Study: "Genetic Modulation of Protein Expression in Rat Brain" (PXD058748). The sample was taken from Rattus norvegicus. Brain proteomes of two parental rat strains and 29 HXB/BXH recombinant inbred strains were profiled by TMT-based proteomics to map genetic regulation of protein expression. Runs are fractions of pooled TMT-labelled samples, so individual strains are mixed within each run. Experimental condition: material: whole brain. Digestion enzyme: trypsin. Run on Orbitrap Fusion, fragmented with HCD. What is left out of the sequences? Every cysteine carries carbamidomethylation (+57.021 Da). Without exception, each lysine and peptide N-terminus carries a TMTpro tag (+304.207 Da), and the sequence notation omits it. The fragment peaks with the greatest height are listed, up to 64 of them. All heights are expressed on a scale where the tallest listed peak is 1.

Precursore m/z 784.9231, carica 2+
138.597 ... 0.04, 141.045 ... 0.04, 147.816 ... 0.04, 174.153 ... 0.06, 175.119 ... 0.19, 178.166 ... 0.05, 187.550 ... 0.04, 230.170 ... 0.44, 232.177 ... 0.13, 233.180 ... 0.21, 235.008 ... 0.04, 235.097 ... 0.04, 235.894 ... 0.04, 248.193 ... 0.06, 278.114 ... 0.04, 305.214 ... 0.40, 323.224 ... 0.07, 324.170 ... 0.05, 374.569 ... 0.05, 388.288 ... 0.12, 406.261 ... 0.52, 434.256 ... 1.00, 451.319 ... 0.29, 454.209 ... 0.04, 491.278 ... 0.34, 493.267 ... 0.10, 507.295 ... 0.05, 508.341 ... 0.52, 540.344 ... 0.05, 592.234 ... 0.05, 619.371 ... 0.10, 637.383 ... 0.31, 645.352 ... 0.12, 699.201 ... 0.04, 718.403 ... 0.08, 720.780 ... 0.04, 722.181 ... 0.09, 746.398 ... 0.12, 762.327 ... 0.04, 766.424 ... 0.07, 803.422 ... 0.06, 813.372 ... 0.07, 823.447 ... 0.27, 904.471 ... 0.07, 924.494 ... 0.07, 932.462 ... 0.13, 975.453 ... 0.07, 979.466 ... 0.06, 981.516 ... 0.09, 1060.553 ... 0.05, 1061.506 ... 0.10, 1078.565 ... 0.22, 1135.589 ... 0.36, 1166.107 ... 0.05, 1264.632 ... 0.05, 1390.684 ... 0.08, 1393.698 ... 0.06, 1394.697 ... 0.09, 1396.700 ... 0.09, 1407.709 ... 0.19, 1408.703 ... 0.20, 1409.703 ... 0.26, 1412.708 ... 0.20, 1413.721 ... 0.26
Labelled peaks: 305.214 = whole tag; 406.261 = a_1; 434.256 = b_1; 451.319 = y_1; 491.278 = b_2; 508.341 = y_2; 619.371 = y_3-H2O; 637.383 = y_3; 645.352 = b_4; 718.403 = a_5; 746.398 = b_5; 766.424 = y_4; 803.422 = b_6; 823.447 = y_5; 904.471 = a_7; 924.494 = y_6; 932.462 = b_7; 981.516 = y_7; 1060.553 = y_8-H2O; 1061.506 = b_8; 1078.565 = y_8; 1135.589 = y_9
Sequences that fit:
* EGPGTGEEGK: near certain, 99%
Formula: C54[13C]14H111N13[15N]4O24 | Explained intensity: 57% | Bonds covered: 9 of 9 | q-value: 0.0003 | Source protein: Exocyst complex component 8 (Exoc8, O54924) | Protein positions: 140-149